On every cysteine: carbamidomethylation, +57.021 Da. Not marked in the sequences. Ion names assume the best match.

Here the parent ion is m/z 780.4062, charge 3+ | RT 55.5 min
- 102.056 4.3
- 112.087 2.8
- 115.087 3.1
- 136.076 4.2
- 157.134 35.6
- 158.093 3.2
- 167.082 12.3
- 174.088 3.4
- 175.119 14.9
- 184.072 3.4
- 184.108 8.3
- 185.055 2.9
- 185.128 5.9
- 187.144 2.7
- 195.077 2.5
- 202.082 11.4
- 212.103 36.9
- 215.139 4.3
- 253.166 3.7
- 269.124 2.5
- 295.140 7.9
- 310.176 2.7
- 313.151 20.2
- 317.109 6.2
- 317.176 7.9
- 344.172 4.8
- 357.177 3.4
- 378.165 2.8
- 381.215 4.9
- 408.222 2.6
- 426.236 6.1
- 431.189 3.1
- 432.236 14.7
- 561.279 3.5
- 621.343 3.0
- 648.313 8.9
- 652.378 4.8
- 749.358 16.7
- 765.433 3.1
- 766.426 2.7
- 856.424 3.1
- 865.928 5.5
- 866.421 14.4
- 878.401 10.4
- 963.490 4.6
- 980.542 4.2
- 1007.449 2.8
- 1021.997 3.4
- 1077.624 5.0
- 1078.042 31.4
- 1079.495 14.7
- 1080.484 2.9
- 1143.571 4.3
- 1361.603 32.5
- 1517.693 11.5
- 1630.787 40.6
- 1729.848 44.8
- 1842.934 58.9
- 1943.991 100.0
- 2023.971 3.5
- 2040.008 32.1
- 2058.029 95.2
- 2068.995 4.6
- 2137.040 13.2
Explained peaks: y1 at 175.119, y3 at 432.236, y4 at 561.279, y5 at 648.313, y6 at 749.358, y7 at 878.401, y8 at 1007.449, y12 at 1361.603, y13 at 1517.693, y14 at 1630.787, y15 at 1729.848, y16 at 1842.934, y17 at 1943.991, y18 at 2058.029, y19 2+ at 1078.042, b2 at 185.128, y1-NH3 at 158.093, y2-NH3 at 344.172, y7-NH3 2+ at 431.189, y15-H2O 2+ at 856.424, y17-H2O 2+ at 963.490, y18-H2O at 2040.008, a2 at 157.134, internal-PN-CO at 184.108, internal-TL-CO at 187.144, internal-PN at 212.103, internal-TL at 215.139, internal-PNT-H2O at 295.140, internal-PNT at 313.151, internal-IPNT at 426.236, imm(E) at 102.056, imm(R-NH3) at 112.087
Call: AIPNTLVLRPADAEETSEAWR
Confidence: near certain
Modified residues: none | Molecular formula: C102H163N29O34 | Calculated mass: 2338.1917 Da | Share of listed intensity explained: 80% | Bond coverage: 15 of 20 | Stretches of unproven order: A1-I2, P10-A13, A19-W20

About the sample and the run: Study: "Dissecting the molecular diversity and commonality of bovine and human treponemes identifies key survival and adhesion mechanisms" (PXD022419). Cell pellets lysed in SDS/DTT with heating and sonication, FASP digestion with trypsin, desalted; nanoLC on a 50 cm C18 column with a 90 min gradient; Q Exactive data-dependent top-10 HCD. Experimental condition: material: cell pellet. Enzyme: trypsin. Mass spectrometer: Q Exactive.